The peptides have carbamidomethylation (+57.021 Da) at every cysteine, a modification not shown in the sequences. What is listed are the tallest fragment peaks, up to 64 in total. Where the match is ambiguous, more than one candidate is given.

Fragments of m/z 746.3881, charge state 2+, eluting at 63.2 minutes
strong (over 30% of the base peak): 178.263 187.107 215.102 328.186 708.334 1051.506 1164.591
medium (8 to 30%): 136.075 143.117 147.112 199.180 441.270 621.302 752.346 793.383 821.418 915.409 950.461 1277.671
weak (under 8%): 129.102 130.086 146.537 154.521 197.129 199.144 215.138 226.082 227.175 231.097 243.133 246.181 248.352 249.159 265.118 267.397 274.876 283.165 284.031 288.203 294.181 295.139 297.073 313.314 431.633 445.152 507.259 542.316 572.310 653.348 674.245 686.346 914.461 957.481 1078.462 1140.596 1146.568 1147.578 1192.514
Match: DVLLTELSNCTVK, probability 0.99
Modifications: only the fixed ones; Matched intensity: 65%; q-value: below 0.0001; Order not shown by the fragments: D1-V2, C10-T11
Peak labels: 147.112: y1 +K | 246.181: y2 +V | 507.259: y4 +CT | 621.302: y5 +N | 708.334: y6 +S | 821.418: y7 +L | 950.461: y8 +E | 1051.506: y9 +T | 1164.591: y10 +L | 1277.671: y11 +L | 215.102: b2 +DV | 328.186: b3 +L | 441.270: b4 +L | 542.316: b5 +T | 129.102: y1-H2O | 130.086: y1-NH3 | 653.348: b6-H2O | 187.107: a2 | 197.129: internal LT-H2O | 199.180: internal LL-CO | 215.138: internal LT | 227.175: internal LL | 231.097: internal TE | 243.133: internal EL

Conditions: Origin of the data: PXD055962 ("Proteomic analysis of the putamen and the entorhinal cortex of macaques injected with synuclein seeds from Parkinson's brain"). The sample: organism: Papio (baboon). The peptides come from proteins digested with trypsin. MS instrument: Orbitrap Fusion Lumos | fragmentation: HCD.